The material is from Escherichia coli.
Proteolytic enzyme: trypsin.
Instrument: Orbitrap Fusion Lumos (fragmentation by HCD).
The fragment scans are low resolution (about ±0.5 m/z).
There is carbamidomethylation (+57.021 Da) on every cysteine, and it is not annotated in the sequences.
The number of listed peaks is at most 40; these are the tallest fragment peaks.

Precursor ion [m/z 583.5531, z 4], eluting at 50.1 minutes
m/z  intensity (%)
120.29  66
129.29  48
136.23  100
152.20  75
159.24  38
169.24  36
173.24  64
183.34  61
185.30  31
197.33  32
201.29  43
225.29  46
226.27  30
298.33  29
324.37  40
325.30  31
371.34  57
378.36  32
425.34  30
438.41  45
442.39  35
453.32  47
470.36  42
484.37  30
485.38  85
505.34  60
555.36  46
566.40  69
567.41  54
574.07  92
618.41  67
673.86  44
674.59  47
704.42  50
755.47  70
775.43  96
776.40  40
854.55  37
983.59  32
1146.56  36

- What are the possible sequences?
  KANQFDAPISIYEVHLGSWR [99%]

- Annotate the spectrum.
  120.29 imm. F, 136.23 imm. Y, 159.24 imm. W, 378.36 y6++, 425.34 b4-NH3, 442.39 b4, 484.37 b9-H2O++, 505.34 y4, 574.07 y9++, 618.41 y5, 673.86 y11++, 704.42 b6, 755.47 y6, 775.43 b7, 776.40 b7 M+1, 854.55 y7, 983.59 y8, 1146.56 y9